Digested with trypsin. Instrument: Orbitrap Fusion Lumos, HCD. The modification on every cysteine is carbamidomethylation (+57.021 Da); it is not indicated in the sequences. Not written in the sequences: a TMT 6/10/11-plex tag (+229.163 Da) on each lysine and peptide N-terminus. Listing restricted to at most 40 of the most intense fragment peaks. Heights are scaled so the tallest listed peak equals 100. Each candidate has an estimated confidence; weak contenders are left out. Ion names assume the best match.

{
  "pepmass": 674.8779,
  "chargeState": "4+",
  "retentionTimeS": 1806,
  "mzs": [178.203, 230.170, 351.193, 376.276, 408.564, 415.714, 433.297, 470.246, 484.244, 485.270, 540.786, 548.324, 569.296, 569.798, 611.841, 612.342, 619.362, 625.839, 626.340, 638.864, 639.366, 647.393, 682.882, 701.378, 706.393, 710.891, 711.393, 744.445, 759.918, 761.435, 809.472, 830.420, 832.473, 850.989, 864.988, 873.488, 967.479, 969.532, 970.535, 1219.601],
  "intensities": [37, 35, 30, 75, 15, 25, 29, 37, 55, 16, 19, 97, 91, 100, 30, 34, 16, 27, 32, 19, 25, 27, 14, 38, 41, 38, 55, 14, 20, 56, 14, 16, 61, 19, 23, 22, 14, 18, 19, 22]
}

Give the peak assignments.
y1 +K at 376.276; y3 +GD at 548.324; y4 +V at 647.393; y5 +N at 761.435; y6 +A at 832.473; y7 +H at 969.532; y7++ at 485.270; y10++ +PPI at 638.864; b4 at 701.378; b4++ at 351.193; b5 +E at 830.420; b5++ at 415.714; b6 +H at 967.479; b6++ at 484.244; b7++ +L at 540.786; b8++ +G at 569.296; b9++ +I at 625.839; b11++ +LG at 710.891; tag ion at 230.170; b8++ M+1 at 569.798; b9++ M+1 at 626.340; y10++ M+1 at 639.366; b11++ M+1 at 711.393; y7 M+1 at 970.535

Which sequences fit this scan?
RAEDEHLGILGPPIHANVGDK
P(correct): 99%

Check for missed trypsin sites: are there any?
Uncut after R1; total 1.

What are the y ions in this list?
y1, y3, y4, y5, y6, y7 and y10.

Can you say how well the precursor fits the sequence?
With a calculated m/z of 674.8776, the error comes to +0.5 ppm.